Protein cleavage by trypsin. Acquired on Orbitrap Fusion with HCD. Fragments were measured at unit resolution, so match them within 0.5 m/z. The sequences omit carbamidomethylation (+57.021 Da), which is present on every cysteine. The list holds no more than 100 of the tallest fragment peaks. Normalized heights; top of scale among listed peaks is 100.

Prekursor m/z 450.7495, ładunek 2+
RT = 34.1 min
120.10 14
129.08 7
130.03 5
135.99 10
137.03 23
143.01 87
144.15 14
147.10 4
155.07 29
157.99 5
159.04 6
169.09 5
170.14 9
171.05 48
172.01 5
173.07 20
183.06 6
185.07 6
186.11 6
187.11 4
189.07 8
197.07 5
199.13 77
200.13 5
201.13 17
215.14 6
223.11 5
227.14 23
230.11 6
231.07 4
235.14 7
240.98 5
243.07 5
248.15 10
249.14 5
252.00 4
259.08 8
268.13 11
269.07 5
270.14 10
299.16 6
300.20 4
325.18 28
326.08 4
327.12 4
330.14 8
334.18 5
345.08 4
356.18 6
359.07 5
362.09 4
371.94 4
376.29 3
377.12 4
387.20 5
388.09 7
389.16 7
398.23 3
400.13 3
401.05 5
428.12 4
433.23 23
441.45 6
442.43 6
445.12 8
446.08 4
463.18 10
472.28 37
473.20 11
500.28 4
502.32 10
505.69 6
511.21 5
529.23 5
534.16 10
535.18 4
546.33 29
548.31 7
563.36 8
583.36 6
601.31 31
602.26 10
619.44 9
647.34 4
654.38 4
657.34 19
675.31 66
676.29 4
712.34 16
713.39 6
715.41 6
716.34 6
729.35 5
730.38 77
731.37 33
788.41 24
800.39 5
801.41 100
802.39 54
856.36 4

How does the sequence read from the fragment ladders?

Given a precursor m/z of 450.7495 and a charge of 2+, the neutral mass equals 899.484 Da.

y ladder, starting at 19.018 for water plus a proton, read from the C-terminus:
y 155.07: +136.05 = an unread stretch
y 268.13: +113.06 = L/I
y 325.18: +57.05 = G
y 472.28: +147.10 = F
y 601.31: +129.03 = E
y 730.38: +129.07 = E
y 801.41: +71.03 = A
Step from the final y ion to the whole peptide (MH+): 99.08 = V

The steps fix VAEEFGL[136.05], where a mass stands for residues that they leave open. Read L as L or I.

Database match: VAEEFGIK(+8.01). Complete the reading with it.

136.05: K(+8.01), 136.109 by calculation
The whole peptide comes to 899.484 Da, against 899.484 measured.

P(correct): 99%
Ion assignments: 155.07: y1; 268.13: y2; 325.18: y3; 472.28: y4; 601.31: y5; 730.38: y6; 801.41: y7; 171.05: b2; 137.03: y1-18; 583.36: y5-18; 712.34: y6-18; 143.01: a2; 120.10: F immonium; 473.20: y4 M+1; 602.26: y5 M+1; 731.37: y6 M+1; 802.39: y7 M+1